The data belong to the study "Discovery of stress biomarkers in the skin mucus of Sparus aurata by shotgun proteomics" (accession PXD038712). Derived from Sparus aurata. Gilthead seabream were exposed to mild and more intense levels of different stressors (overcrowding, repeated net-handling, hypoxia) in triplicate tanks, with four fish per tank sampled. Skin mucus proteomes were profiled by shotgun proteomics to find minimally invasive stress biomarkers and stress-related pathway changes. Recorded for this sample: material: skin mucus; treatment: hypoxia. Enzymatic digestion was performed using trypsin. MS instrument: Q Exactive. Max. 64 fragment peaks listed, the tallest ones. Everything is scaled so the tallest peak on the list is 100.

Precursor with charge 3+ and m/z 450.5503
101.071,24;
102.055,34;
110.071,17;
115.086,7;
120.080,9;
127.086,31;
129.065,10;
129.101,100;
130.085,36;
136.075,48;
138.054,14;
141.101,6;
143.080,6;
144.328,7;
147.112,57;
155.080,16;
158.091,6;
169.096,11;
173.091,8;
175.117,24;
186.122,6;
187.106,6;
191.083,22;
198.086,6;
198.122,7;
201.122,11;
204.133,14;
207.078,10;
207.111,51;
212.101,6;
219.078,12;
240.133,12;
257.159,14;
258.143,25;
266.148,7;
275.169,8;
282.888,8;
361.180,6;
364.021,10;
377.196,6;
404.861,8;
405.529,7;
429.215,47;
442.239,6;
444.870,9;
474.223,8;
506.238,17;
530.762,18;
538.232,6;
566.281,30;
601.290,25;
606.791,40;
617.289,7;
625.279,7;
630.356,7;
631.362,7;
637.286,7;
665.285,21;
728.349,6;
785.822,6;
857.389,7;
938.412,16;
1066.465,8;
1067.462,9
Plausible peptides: {"M[Oxidation]AALREEEEQK": "99%"}
Molecular formula: C54H92N16O22S
Theoretical neutral mass: 1348.6293 Da
Precursor error: -0.2 ppm
Matched intensity: 45%
Backbone bonds with an ion: 5 of 10
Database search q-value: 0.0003
Peak labels:
101.071,24 [immonium Q];
102.055,34 [immonium E];
110.071,17 [none];
115.086,7 [none];
120.080,9 [none];
127.086,31 [none];
129.065,10 [none];
129.101,100 [y1-H2O];
130.085,36 [y1-NH3];
136.075,48 [none];
138.054,14 [none];
141.101,6 [none];
143.080,6 [none];
144.328,7 [none];
147.112,57 [y1];
155.080,16 [b2-CH4SO];
158.091,6 [none];
169.096,11 [none];
173.091,8 [none];
175.117,24 [none];
186.122,6 [none];
187.106,6 [none];
191.083,22 [a2];
198.086,6 [none];
198.122,7 [none];
201.122,11 [none];
204.133,14 [none];
207.078,10 [none];
207.111,51 [none];
212.101,6 [none];
219.078,12 [b2];
240.133,12 [none];
257.159,14 [y2-H2O];
258.143,25 [y2-NH3];
266.148,7 [none];
275.169,8 [y2];
282.888,8 [none];
361.180,6 [none];
364.021,10 [none];
377.196,6 [none];
404.861,8 [none];
405.529,7 [none];
429.215,47 [precursor-CH4SO³⁺];
442.239,6 [none];
444.870,9 [precursor-NH3³⁺];
474.223,8 [y7²⁺];
506.238,17 [none];
530.762,18 [y8²⁺];
538.232,6 [b9²⁺];
566.281,30 [y9²⁺];
601.290,25 [none];
606.791,40 [none];
617.289,7 [none];
625.279,7 [none];
630.356,7 [none];
631.362,7 [none];
637.286,7 [none];
665.285,21 [none];
728.349,6 [none];
785.822,6 [none];
857.389,7 [none];
938.412,16 [none];
1066.465,8 [none];
1067.462,9 [none]